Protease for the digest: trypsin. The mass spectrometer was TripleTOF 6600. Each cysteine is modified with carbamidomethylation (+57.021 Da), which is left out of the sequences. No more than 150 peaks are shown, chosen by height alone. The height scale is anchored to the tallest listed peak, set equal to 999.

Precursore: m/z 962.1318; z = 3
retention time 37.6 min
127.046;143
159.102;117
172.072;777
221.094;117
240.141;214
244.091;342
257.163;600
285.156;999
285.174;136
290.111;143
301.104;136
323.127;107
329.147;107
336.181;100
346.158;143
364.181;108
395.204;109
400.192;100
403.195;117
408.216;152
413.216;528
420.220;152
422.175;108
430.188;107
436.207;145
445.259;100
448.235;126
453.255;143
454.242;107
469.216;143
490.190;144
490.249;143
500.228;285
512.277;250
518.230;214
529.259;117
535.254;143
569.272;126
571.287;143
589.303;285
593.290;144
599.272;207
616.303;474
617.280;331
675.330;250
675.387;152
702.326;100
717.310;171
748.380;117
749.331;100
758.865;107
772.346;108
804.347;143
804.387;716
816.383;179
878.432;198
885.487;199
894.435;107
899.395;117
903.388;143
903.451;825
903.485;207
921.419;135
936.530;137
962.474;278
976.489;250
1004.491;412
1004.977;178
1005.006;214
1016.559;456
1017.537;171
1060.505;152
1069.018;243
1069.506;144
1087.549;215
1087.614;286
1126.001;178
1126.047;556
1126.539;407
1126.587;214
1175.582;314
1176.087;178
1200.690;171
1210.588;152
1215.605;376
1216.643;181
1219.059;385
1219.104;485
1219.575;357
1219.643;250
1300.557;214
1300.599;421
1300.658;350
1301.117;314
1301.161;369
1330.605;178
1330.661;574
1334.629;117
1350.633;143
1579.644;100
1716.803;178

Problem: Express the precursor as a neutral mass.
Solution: (m/z − 1.00728) × 3 = 2883.374 Da.

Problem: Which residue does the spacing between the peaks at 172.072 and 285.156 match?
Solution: The peaks are 113.084 apart, matching leucine or isoleucine (L/I) with residue mass 113.084.

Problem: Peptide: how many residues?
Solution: Its length is 25 residues.

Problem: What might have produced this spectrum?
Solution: GNIYSVNEGYASLWDQAIVEYVHEK
Est. probability: 99%

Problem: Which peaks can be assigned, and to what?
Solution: 285.156 -> b_3, 903.451 -> y_7, 172.072 -> b_2, 804.387 -> y_6, 257.163 -> a_3, 1330.661 -> y_11, 1126.047 -> y_19^2, 413.216 -> y_3, 1219.104 -> y_21^2, 616.303 -> b_6-18, 1016.559 -> y_8, 1300.599 -> y_22^2, 1004.491 -> y_17^2, 1126.539 -> y_19^2 M+1, 244.091 -> int(NE), 1175.582 -> y_20^2, 512.277 -> y_4, 1069.018 -> y_18^2, 518.230 -> b_5-17, 1176.087 -> y_20^2 M+1, 1060.505 -> y_18-17^2, 1210.588 -> y_21-17^2, 535.254 -> b_5, 1350.633 -> b_13-18, 221.094 -> int(GY), 395.204 -> y_3-18, 758.865 -> y_12^2, 894.435 -> y_15^2

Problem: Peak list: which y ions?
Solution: y3, y4, y6, y7, y8, y11, y12, y15, y17, y18, y19, y20, y21 and y22.

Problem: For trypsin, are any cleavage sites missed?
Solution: There are none.